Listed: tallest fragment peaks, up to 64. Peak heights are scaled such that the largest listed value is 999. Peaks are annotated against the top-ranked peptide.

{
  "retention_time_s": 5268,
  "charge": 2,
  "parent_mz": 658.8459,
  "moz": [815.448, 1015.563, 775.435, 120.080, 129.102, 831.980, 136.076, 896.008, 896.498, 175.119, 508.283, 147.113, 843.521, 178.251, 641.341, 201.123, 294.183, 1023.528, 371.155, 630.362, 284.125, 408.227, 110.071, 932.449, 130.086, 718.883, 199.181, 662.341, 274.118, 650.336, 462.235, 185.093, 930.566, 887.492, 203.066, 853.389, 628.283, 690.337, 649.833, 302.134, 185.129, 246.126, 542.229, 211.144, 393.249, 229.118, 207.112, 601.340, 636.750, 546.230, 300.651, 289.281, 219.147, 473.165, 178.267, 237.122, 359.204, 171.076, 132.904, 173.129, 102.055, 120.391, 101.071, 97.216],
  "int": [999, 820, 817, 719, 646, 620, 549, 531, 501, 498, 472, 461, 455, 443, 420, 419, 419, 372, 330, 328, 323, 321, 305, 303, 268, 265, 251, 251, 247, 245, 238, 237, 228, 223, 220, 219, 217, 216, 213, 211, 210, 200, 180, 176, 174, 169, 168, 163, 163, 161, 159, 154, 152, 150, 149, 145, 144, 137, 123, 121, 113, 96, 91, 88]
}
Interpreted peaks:
- 147.11: y1
- 294.18: y2
- 393.25: y3
- 508.28: y4
- 815.45: y7
- 408.23: y7++
- 1015.56: y9
- 601.34: y11++
- 203.07: b2
- 302.13: b3
- 1023.53: b10
- 129.10: y1-H2O
- 130.09: y1-NH3
- 284.13: b3-H2O
- 371.16: b4-H2O
- 649.83: parent-H2O++
- 650.34: parent-NH3++
- 110.07: immonium H
- 120.08: immonium F
Top hit: DSVSLGHLDVFK
Confidence: near certain, 99%
Next best: none
PTMs: none; Molecular formula: C59H93N15O19; Error: +0.0 ppm; Matched intensity: 40%; Backbone bonds with an ion: 8 of 11; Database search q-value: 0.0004; Precursor neutral mass: 1315.677 Da

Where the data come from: The sample: organism: Saccharomyces cerevisiae. Digestion protease: trypsin. Fragmentation was done with HCD.